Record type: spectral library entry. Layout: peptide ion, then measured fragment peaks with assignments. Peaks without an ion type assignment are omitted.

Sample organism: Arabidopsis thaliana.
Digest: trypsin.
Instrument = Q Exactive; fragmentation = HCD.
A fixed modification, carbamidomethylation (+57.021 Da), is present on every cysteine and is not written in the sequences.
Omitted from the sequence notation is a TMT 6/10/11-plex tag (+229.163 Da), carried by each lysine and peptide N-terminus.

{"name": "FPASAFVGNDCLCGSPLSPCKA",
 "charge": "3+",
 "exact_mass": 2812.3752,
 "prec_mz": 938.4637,
 "peaks": [[120.080, 15, "Imm-F"], [230.170, 55, "whole tag"], [298.172, 11, "internal SPL"], [352.696, 7, "y4²⁺"], [377.237, 18, "b1"], [386.163, 7, "internal VGND"], [447.309, 16, "y2"], [545.321, 10, "b3"], [607.334, 10, "y3"], [632.346, 8, "b4"], [703.399, 36, "b5"], [704.397, 100, "y4"], [791.430, 38, "y5"], [850.464, 53, "b6"], [904.497, 7, "y6"], [949.532, 38, "b7"], [1001.562, 53, "y7"], [1047.483, 7, "y17-NH3²⁺"], [1120.587, 7, "b9"], [1145.598, 10, "y9"], [1305.615, 7, "y10"]]}
Assignment confidence: firm

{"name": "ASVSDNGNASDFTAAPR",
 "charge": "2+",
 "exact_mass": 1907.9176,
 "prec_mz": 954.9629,
 "peaks": [[120.080, 9, "Imm-F"], [158.091, 6, "y1-NH3"], [175.118, 17, "y1"], [230.170, 68, "whole tag"], [255.145, 44, "y2-NH3"], [272.171, 31, "y2"], [273.212, 36, "a1"], [301.206, 47, "b1"], [326.180, 8, "y3-NH3"], [343.207, 11, "y3"], [360.242, 12, "a2"], [388.238, 54, "b2"], [414.245, 10, "y4"], [459.313, 24, "a3"], [469.295, 6, "b3-H2O"], [487.307, 33, "b3"], [515.289, 10, "y5"], [574.338, 20, "b4"], [662.361, 100, "y6"], [689.366, 78, "b5"], [777.387, 7, "y7"], [803.410, 18, "b6"], [860.423, 8, "b7"], [864.424, 10, "y8"], [935.462, 9, "y9"], [945.962, 30, "precursor-H2O²⁺"], [946.453, 57, "precursor-NH3²⁺"], [974.474, 17, "b8"], [1045.522, 16, "b9"], [1106.523, 19, "y11"], [1132.530, 10, "b10"], [1203.533, 8, "y12-NH3"], [1220.563, 62, "y12"], [1247.568, 44, "b11"], [1335.602, 11, "y13"], [1394.645, 7, "b12"], [1422.621, 28, "y14"], [1495.698, 7, "b13"], [1521.702, 10, "y15"], [1566.714, 8, "b14"], [1608.708, 13, "y16"]]}
Assignment confidence: firm

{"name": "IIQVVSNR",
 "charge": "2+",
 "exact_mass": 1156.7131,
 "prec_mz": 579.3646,
 "peaks": [[158.092, 10, "y1-NH3"], [175.118, 47, "y1"], [230.170, 100, "whole tag"], [272.134, 9, "y2-NH3"], [315.258, 34, "a1"], [341.219, 5, "internal IQV"], [343.253, 62, "b1"], [359.168, 10, "y3-NH3"], [376.195, 7, "y3"], [456.336, 28, "b2"], [475.265, 10, "y4"], [570.852, 15, "precursor-NH3²⁺"], [574.330, 16, "y5"], [584.396, 37, "b3"], [683.466, 31, "b4"], [702.387, 39, "y6"], [782.532, 15, "b5"], [798.452, 5, "y7-NH3"], [815.473, 83, "y7"]]}
Assignment confidence: firm